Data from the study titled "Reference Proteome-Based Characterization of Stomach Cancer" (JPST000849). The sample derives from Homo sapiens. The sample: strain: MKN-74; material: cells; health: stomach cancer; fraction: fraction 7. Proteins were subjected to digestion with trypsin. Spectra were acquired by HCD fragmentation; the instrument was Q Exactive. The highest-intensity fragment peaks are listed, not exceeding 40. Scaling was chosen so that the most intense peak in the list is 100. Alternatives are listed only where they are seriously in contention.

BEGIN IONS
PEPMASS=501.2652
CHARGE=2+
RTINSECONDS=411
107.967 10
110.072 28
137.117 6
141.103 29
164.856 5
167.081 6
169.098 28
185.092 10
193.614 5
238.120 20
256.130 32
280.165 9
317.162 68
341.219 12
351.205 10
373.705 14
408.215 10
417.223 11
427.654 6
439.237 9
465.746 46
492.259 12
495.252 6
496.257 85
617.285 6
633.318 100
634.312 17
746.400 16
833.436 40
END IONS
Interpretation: APSIHGGSGGR[Label:13C(6)] (firm, 99%)
Share of listed intensity explained: 87% | Species: Homo sapiens
Matched peaks:
y7	633.32
y6	496.26
y7²⁺	317.16
y10²⁺	465.75
y9	833.44
b3	256.13
a2	141.10
imm(H)	110.07
b2	169.10
b3-H2O	238.12
y8	746.40
y8²⁺	373.71
prec-H2O²⁺	492.26
y9²⁺	417.22
b4-H2O	351.21
internal PS	185.09
y9-H2O²⁺	408.22
y5	439.24
internal PS-H2O	167.08